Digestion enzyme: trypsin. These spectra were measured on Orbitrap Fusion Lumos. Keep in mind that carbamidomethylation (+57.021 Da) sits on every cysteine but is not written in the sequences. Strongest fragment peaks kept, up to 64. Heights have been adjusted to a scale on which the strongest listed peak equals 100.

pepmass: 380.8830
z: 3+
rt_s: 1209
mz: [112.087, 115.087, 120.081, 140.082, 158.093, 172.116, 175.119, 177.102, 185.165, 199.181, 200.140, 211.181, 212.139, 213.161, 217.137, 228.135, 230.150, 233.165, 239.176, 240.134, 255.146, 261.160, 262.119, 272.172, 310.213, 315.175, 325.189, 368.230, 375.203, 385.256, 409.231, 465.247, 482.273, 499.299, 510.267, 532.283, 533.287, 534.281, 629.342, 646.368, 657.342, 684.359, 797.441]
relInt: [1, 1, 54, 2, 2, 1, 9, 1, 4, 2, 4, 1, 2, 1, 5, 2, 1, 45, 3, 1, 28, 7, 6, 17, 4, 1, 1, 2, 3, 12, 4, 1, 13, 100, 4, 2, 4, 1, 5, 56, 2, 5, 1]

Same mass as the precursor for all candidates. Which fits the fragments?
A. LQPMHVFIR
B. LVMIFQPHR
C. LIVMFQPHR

B
b and y ions matched to peaks: 1 for A, 5 for B and 3 for C.

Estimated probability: 85%
Also possible: LVMIFQHPR - 15%
Fragment annotation (first sequence):
mz,ion
112.087,imm. R-17
120.081,imm. F
158.093,y1-17
175.119,y1
185.165,a2
213.161,b2
409.231,y3
684.359,y5
797.441,y6